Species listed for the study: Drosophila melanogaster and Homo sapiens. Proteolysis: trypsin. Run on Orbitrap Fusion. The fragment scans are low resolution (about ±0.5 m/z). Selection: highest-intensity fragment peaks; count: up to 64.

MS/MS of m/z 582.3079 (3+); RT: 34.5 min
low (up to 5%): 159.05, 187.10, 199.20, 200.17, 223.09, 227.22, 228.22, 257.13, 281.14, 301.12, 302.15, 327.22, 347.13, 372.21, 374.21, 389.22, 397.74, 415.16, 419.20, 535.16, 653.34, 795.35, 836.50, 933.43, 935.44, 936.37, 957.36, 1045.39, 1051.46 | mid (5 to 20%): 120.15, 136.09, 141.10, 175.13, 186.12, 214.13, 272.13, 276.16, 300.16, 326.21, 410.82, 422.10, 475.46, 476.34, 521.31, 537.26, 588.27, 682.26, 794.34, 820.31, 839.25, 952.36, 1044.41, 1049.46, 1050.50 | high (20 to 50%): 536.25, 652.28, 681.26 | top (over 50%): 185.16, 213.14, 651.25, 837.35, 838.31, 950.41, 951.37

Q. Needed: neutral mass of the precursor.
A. 1743.902 Da, calculated as (m/z − 1.00728) × 3.

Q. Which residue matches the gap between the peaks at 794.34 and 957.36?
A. The residue matching the gap of 163.02 is tyrosine (Y), residue mass 163.06.

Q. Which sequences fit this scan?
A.
#1 FAQQLLSYIC[Carbamidomethyl]FNIK - 99%

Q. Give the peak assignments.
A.
y5: 681.26
imm Y: 136.09
y6: 794.34
b5: 588.27
y8: 1044.41
y4: 521.31
y5 13C: 682.26
y3: 374.21
y7: 957.36
y6 13C: 795.35
y6^2: 397.74
b3: 347.13
y8 13C: 1045.39
b8-H2O: 933.43

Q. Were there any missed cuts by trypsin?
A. No.

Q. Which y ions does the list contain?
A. y3, y4, y5, y6, y7 and y8.